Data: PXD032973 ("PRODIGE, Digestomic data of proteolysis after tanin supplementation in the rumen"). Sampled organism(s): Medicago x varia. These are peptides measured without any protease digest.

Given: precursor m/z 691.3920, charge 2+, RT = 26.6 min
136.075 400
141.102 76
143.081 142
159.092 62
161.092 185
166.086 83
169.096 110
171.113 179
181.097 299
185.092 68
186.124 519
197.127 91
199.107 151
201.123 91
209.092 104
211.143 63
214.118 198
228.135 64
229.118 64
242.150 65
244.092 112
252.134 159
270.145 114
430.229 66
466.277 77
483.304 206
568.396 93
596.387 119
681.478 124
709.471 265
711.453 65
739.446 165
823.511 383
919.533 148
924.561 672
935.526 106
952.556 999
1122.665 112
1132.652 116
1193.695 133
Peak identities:
- 161.09: y2 +AA
- 430.23: y5 +PTA
- 214.12: b2 +NV
- 483.30: b4 +LR
- 596.39: b5 +I
- 709.47: b6 +I
- 823.51: b7 +N
- 952.56: b8 +E
- 143.08: y2-H2O
- 466.28: b4-NH3
- 935.53: b8-NH3
- 1132.65: b10-H2O
- 186.12: a2
- 568.40: a5
- 681.48: a6
- 924.56: a8
- 171.11: int(PT-CO)
- 181.10: int(PT-H2O)
- 199.11: int(PT)
- 228.14: int(IN)
- 244.09: int(NE)
- 252.13: int(PTA-H2O)
- 270.15: int(PTA)
Top hit: NVLRIINEPTAAA
Chance of being right: 50%
Close rivals: NVIRIINEPTAAA - 25%; NVIRILNEPTAAA - 10%; NVLRILNEPTAAA - 10%
These differ only by I and L, which have the same mass.
Observed mass: 1380.769 Da